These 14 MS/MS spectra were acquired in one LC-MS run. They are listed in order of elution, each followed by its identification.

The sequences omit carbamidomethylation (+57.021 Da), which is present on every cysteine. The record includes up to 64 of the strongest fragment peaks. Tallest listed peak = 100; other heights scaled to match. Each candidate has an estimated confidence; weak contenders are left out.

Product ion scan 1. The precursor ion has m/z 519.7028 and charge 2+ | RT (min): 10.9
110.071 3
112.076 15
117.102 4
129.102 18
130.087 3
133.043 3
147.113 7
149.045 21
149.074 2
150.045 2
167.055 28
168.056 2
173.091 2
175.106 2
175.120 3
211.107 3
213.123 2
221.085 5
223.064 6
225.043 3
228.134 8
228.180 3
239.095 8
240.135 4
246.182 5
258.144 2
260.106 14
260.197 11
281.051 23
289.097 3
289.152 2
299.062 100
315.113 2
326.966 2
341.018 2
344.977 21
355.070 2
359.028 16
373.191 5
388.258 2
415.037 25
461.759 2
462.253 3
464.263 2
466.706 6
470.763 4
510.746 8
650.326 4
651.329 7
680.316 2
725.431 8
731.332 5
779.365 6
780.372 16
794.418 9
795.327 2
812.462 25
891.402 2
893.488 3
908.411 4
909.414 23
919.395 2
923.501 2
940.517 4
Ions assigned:
* 175.120 = y1+ +R
* 731.332 = y6+
* 133.043 = a1+
Possible peptides:
* CM(+15.99)PNSEER - 90%
Backbone bonds with an ion: 2 of 7

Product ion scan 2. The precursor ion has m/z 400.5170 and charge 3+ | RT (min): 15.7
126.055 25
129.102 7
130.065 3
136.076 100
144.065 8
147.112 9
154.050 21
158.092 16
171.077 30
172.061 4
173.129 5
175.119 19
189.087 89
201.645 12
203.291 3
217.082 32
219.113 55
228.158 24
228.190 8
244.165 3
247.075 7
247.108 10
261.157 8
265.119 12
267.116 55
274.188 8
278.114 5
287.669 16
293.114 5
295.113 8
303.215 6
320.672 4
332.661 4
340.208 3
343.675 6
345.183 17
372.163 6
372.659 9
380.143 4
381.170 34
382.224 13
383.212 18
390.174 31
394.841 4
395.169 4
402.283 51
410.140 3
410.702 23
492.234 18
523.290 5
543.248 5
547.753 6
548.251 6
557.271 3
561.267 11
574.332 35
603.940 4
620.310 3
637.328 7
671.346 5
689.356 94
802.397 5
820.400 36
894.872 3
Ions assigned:
* 147.112 = y1+ +K
* 303.215 = y2+ +R
* 402.283 = y3+ +V
* 201.645 = y3++
* 574.332 = y5+ +GD
* 287.669 = y5++
* 689.356 = y6+ +D
* 345.183 = y6++
* 820.400 = y7+ +M
* 410.702 = y7++
* 492.234 = y8++ +Y
* 217.082 = b2+ +SE
* 380.143 = b3+ +Y
* 129.102 = y1-H2O+
* 671.346 = y6-H2O+
* 802.397 = y7-H2O+
* 547.753 = y9-H2O++
* 189.087 = a2+
* 394.841 = p-NH3+++
* 247.075 = int(MD)
* 265.119 = int(EY-CO)
* 267.116 = int(YM-CO)
* 293.114 = int(EY)
* 295.113 = int(YM)
* 410.140 = int(YMD)
* 136.076 = Y immonium
* 548.251 = y9-H2O++ 13C
Possible peptides:
* SEYMDGDVRK - 99%
Backbone bonds with an ion: 7 of 9

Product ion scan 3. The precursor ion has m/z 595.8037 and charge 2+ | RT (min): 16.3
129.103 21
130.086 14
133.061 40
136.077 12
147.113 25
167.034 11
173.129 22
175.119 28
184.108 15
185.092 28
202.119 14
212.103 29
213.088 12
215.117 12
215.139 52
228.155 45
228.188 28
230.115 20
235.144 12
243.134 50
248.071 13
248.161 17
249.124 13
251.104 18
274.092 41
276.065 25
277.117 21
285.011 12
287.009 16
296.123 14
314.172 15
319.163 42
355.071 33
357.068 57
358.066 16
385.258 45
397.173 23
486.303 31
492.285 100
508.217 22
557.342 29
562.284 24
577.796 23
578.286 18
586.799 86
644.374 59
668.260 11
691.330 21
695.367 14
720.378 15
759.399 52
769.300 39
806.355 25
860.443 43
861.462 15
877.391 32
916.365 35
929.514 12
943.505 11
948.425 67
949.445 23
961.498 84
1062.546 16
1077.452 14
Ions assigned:
* 175.119 = y1+ +R
* 385.258 = y3+ +PI
* 486.303 = y4+ +T
* 557.342 = y5+ +A
* 644.374 = y6+ +S
* 759.399 = y7+ +D
* 860.443 = y8+ +T
* 961.498 = y9+ +T
* 1062.546 = y10+ +T
* 230.115 = b2+ +QT
* 806.355 = b8+
* 212.103 = b2-H2O+
* 213.088 = b2-NH3+
* 202.119 = a2+
* 586.799 = p-H2O++
Possible peptides:
* QTTTDSATPIR - 99%
Backbone bonds with an ion: 9 of 10

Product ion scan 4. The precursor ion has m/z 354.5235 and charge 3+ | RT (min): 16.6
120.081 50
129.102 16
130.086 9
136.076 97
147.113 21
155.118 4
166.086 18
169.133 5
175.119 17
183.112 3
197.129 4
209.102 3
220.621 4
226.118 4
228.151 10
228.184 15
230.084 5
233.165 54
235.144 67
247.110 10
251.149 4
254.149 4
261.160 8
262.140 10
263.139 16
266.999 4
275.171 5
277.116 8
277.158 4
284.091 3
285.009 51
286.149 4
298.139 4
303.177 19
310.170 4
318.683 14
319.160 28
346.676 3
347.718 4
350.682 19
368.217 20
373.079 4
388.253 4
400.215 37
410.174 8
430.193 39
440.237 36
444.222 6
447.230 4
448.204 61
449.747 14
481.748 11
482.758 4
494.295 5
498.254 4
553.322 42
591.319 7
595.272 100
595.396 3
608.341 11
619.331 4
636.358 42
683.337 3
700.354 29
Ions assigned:
* 175.119 = y1+ +R
* 303.177 = y2+ +Q
* 440.237 = y3+ +H
* 220.621 = y3++
* 553.322 = y4+ +L
* 700.354 = y5+ +M(+15.99)
* 350.682 = y5++
* 400.215 = y6++ +V
* 481.748 = y7++ +Y
* 263.139 = b2+ +VY
* 444.222 = b7++
* 286.149 = y2-NH3+
* 636.358 = y5-CH4SO+
* 683.337 = y5-NH3+
* 318.683 = y5-CH4SO++
* 368.217 = y6-CH4SO++
* 449.747 = y7-CH4SO++
* 235.144 = a2+
* 410.174 = int(YVM(+15.99))
* 136.076 = Y immonium
Possible peptides:
* VYVM(+15.99)LHQR - 99%
Backbone bonds with an ion: 7 of 7

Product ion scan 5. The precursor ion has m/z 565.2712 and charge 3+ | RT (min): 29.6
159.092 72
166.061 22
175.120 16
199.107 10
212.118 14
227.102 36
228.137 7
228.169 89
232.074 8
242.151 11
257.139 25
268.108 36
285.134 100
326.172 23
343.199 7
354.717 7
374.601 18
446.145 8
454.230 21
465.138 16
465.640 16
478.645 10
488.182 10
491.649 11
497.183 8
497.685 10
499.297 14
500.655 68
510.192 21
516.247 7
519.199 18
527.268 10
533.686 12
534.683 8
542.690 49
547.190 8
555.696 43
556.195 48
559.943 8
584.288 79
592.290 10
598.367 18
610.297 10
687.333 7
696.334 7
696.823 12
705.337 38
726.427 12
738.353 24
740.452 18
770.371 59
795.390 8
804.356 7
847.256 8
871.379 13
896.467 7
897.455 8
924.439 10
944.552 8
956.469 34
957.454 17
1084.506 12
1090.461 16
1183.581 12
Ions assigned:
* 175.120 = y1+ +R
* 527.268 = y4+ +SHQ
* 584.288 = y5+ +G
* 770.371 = y6+ +W
* 1084.506 = y8+ +QW
* 1183.581 = y9+ +V
* 592.290 = y9++
* 705.337 = y11++ +PE
* 516.247 = y12+++ +H
* 285.134 = b2+ +FH
* 610.297 = b5+ +PEV
* 738.353 = b6+ +Q
* 924.439 = b7+ +W
* 696.334 = y11-H2O++
* 696.823 = y11-NH3++
* 257.139 = a2+
* 326.172 = int(PEV)
* 454.230 = int(PEVQ)
* 159.092 = W immonium
Possible peptides:
* FHPEVQWWGSHQR - 99%
Backbone bonds with an ion: 9 of 12

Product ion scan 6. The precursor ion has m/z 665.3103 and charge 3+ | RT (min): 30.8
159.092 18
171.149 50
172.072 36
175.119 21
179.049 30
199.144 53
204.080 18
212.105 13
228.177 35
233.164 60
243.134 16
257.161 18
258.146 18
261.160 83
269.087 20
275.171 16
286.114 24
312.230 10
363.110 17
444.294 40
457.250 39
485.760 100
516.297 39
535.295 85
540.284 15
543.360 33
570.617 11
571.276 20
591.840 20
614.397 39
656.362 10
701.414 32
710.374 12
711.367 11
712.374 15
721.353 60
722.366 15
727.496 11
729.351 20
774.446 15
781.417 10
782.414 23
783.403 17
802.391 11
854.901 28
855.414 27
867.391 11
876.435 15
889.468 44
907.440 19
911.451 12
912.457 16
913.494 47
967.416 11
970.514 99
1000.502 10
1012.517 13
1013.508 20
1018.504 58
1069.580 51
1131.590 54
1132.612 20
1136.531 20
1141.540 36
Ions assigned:
* 275.171 = y2+ +QK
* 721.353 = y6+
* 907.440 = y7+ +W
* 1141.540 = y9+ +PH
* 571.276 = y9++
* 854.901 = y15++
* 172.072 = b2+ +NG
* 286.114 = b3+ +N
* 257.161 = y2-H2O+
* 258.146 = y2-NH3+
* 269.087 = b3-NH3+
* 159.092 = W immonium
Possible peptides:
* NGNPNGEGLPHWPAYDQK - 90%
Backbone bonds with an ion: 6 of 17

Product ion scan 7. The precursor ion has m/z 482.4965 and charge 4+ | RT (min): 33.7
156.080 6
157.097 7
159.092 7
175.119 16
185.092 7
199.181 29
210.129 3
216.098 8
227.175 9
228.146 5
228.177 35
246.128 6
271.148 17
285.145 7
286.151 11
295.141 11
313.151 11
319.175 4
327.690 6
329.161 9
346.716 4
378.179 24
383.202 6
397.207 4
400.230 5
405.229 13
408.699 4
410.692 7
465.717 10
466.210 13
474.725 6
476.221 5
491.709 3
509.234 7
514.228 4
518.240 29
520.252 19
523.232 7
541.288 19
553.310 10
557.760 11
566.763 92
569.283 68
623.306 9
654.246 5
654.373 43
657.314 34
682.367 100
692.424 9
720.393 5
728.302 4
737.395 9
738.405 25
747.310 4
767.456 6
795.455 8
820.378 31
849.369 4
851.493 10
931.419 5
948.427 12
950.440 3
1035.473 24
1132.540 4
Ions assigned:
* 175.119 = y1+ +R
* 405.229 = y3+ +MV
* 520.252 = y4+ +D
* 657.314 = y5+ +H
* 329.161 = y5++
* 820.378 = y6+ +Y
* 410.692 = y6++
* 948.427 = y7+ +Q
* 474.725 = y7++
* 1035.473 = y8+ +S
* 518.240 = y8++
* 566.763 = y9++ +P
* 378.179 = y9+++
* 623.306 = y10++ +L
* 286.151 = b2+ +RE
* 383.202 = b3+ +P
* 569.283 = b4+ +W
* 285.145 = b4++
* 682.367 = b5+ +L
* 795.455 = b6+ +L
* 931.419 = y7-NH3+
* 465.717 = y7-H2O++
* 466.210 = y7-NH3++
* 509.234 = y8-H2O++
* 557.760 = y9-H2O++
* 541.288 = a4+
* 654.373 = a5+
* 767.456 = a6+
* 157.097 = int(PS-CO)
* 185.092 = int(PS)
* 199.181 = int(LL-CO)
* 216.098 = int(SQ)
* 227.175 = int(LL)
* 295.141 = int(PSQ-H2O)
* 313.151 = int(PSQ)
* 728.302 = int(PSQYHD)
* 159.092 = W immonium
Possible peptides:
* REPWLLPSQYHDMVR - 99%
Backbone bonds with an ion: 12 of 14

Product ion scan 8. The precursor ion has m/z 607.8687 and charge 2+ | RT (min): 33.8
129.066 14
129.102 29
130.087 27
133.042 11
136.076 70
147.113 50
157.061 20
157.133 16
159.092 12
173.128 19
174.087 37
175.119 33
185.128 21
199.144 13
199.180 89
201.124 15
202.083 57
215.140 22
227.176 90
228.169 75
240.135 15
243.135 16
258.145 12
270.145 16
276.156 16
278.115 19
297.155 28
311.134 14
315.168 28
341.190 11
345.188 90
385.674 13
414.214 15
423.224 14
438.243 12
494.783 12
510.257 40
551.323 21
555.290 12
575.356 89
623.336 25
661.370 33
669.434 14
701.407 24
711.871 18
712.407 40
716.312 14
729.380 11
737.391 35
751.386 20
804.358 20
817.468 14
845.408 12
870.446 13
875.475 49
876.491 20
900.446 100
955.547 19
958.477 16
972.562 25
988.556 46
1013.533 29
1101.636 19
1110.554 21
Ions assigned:
* 147.113 = y1+ +K
* 575.356 = y5+
* 712.407 = y6+ +H
* 875.475 = y7+ +Y
* 438.243 = y7++
* 988.556 = y8+ +I
* 494.783 = y8++
* 1101.636 = y9+ +L
* 551.323 = y9++
* 227.176 = b2+ +IL
* 955.547 = b8+
* 129.102 = y1-H2O+
* 130.087 = y1-NH3+
* 199.180 = a2+
* 414.214 = int(IYH)
* 136.076 = Y immonium
Possible peptides:
* ILIYHPAFIK - 99%
Backbone bonds with an ion: 7 of 9

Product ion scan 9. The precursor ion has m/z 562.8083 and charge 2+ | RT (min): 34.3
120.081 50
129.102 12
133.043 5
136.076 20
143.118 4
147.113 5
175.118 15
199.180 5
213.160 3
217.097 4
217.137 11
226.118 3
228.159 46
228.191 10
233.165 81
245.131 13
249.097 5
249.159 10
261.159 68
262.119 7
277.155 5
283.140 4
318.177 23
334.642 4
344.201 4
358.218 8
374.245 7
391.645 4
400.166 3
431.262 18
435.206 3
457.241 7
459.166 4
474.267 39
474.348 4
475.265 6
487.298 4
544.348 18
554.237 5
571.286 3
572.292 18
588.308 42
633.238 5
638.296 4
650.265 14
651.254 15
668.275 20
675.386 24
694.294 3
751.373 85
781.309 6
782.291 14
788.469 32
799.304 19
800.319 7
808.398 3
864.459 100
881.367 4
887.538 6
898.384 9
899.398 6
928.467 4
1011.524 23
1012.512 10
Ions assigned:
* 175.118 = y1+ +R
* 474.267 = y4+ +PTT
* 588.308 = y5+ +N
* 751.373 = y6+ +Y
* 864.459 = y7+ +L
* 1011.524 = y8+ +F
* 261.159 = b2+ +LF
* 374.245 = b3+ +L
* 457.241 = y4-NH3+
* 571.286 = y5-NH3+
* 233.165 = a2+
* 249.159 = int(LY-CO)
* 277.155 = int(LY)
* 120.081 = F immonium
* 136.076 = Y immonium
Possible peptides:
* LFLYNPTTR - 99%
Backbone bonds with an ion: 6 of 8

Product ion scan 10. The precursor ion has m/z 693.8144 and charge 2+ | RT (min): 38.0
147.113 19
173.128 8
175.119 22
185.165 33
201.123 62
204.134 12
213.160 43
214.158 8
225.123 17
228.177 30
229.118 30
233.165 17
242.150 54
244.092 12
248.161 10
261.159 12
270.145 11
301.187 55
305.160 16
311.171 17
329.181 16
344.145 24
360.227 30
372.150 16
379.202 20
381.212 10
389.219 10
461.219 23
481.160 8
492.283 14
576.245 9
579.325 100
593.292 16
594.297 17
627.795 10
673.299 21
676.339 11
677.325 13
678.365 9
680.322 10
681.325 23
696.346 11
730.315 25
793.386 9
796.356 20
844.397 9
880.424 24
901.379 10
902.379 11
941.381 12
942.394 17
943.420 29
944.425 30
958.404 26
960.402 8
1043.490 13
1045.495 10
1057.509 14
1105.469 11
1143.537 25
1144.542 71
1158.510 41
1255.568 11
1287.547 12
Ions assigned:
* 147.113 = y1+ +K
* 248.161 = y2+ +T
* 379.202 = y3+ +M
* 492.283 = y4+ +I
* 678.365 = y5+ +W
* 793.386 = y6+ +D
* 880.424 = y7+ +S
* 1043.490 = y8+ +Y
* 1158.510 = y9+ +D
* 1287.547 = y10+ +E
* 229.118 = b2+ +VE
* 344.145 = b3+ +D
* 201.123 = a2+
* 481.160 = int(DYSD)
Possible peptides:
* VEDYSDWIMTK - 99%
Backbone bonds with an ion: 10 of 10
Apparently also in the isolation window: VLFLQQDQFGGNGPDCPGK [z=3] - y2+ 204.134, b2+ 213.160, y3+ 301.187, b3+ 360.227, y4+ 461.219, y5+ 576.245, y6+ 673.299, y7+ 730.315, y9+ 901.379, y10+ 958.404, y11+ 1105.469

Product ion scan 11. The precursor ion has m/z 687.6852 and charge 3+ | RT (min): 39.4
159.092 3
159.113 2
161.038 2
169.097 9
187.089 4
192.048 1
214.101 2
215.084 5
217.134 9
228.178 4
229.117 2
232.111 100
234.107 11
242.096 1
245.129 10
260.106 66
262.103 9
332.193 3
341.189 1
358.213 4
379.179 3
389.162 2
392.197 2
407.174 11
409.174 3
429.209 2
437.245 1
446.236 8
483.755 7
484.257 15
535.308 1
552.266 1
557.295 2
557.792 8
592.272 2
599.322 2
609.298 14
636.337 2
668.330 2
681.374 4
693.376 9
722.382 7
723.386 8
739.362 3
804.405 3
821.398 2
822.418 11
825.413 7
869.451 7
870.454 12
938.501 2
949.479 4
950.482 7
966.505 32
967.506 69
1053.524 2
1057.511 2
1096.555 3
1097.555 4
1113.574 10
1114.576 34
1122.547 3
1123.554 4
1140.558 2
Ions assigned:
* 535.308 = y5+
* 693.376 = y7+ +GT
* 822.418 = y8+ +E
* 1123.554 = y11+ +DSV
* 599.322 = b6+
* 825.413 = b8+ +PE
* 938.501 = b9+ +I
* 1053.524 = b10+ +D
* 1140.558 = b11+ +S
* 804.405 = y8-H2O+
* 484.257 = b5-H2O+
* 1122.547 = b11-H2O+
Possible peptides:
* SPIFGPPEIDSVEGTSTSIK - 90%
Backbone bonds with an ion: 8 of 19
Apparently also in the isolation window: CVFPFIYNGQK [z=2] - b2+ 260.106, y3+ 332.193, b3+ 407.174, y4+ 446.236, y5+ 609.298, y6+ 722.382, y7+ 869.451, y8+ 966.505, y9+ 1113.574

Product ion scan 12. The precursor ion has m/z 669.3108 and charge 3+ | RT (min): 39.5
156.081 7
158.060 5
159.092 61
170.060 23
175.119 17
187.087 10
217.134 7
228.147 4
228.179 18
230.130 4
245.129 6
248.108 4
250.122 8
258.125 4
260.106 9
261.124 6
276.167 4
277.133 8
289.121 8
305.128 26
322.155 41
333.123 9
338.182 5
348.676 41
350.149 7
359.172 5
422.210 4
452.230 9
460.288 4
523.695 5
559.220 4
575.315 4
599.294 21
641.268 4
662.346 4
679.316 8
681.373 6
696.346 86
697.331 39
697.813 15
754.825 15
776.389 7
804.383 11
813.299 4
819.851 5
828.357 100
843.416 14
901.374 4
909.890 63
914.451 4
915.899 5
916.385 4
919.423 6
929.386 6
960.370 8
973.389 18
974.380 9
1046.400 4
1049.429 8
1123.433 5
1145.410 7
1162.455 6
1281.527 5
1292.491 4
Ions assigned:
* 175.119 = y1+ +R
* 460.288 = y4+ +TLA
* 575.315 = y5+ +D
* 662.346 = y6+ +S
* 776.389 = y7+ +N
* 258.125 = b2+ +AW
* 228.147 = y2-H2O+
* 230.130 = a2+
* 159.092 = W immonium
Possible peptides:
* AWPSWSLNCQNSDTLAR - 90%
Backbone bonds with an ion: 6 of 16

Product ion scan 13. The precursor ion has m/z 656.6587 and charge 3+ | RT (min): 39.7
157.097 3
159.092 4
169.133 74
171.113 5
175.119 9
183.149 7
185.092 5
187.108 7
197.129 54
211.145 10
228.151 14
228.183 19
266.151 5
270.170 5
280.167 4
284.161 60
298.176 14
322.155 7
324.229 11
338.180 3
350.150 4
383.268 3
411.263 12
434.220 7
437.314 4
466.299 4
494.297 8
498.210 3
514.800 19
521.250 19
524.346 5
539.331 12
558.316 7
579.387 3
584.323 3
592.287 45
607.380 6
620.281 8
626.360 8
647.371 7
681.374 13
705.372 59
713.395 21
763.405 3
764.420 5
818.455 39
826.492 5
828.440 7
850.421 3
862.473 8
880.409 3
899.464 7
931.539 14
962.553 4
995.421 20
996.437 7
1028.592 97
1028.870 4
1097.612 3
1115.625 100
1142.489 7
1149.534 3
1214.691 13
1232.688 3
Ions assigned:
* 175.119 = y1+ +R
* 539.331 = y5+
* 270.170 = y5++
* 626.360 = y6+ +S
* 713.395 = y7+ +S
* 620.281 = b6+
* 880.409 = b8+ +PY
* 995.421 = b9+ +D
* 498.210 = b9++
* 1142.489 = b10+ +F
* 592.287 = a6+
Possible peptides:
* RFDGSGPYDFLSSPPLGR - 90%
Backbone bonds with an ion: 8 of 17

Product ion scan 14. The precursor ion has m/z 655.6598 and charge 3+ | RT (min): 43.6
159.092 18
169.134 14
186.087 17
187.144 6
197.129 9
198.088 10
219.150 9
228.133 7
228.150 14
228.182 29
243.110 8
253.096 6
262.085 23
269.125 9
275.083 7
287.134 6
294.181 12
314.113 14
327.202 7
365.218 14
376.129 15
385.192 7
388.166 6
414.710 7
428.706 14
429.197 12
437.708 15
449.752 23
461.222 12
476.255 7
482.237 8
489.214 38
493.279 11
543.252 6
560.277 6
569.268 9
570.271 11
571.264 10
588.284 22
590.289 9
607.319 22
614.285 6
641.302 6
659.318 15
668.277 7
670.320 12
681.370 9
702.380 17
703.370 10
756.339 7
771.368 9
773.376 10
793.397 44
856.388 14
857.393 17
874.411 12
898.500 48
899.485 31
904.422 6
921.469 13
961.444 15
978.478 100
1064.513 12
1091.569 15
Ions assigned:
* 294.181 = y2+ +FK
* 365.218 = y3+ +A
* 493.279 = y4+ +Q
* 607.319 = y5+ +N
* 793.397 = y6+ +W
* 921.469 = y7+ +Q
* 978.478 = y8+ +G
* 1091.569 = y9+ +L
* 262.085 = b2+ +TC
* 376.129 = b3+ +N
* 489.214 = b4+ +L
* 588.284 = b5+ +V
* 659.318 = b6+ +A
* 874.411 = b8+ +NT
* 476.255 = y4-NH3+
* 590.289 = y5-NH3+
* 904.422 = y7-NH3+
* 961.444 = y8-NH3+
* 570.271 = b5-H2O+
* 571.264 = b5-NH3+
* 641.302 = b6-H2O+
* 756.339 = b7-NH3+
* 856.388 = b8-H2O+
* 857.393 = b8-NH3+
* 186.087 = int(AN)
* 228.133 = int(NL)
* 243.110 = int(NQ)
* 269.125 = int(ANT-H2O)
* 275.083 = int(CN)
* 287.134 = int(ANT)
* 327.202 = int(NLV)
* 388.166 = int(CNL)
* 159.092 = W immonium
Possible peptides:
* TCNLVANTLGQWNQAFK - 99%
Backbone bonds with an ion: 13 of 16

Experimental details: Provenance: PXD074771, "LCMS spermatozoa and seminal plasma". The sample derives from Equus caballus. Ejaculates separated into seminal plasma and sperm pellet; proteins digested and analysed by Vanquish nanoLC with Orbitrap Exploris 240 in DDA mode; Sequest HT search against horse UniProt proteome, 1% FDR. Recorded for this sample: material: spermatozoa (semen pellet). The proteins underwent trypsin digestion. The fragments were produced by HCD.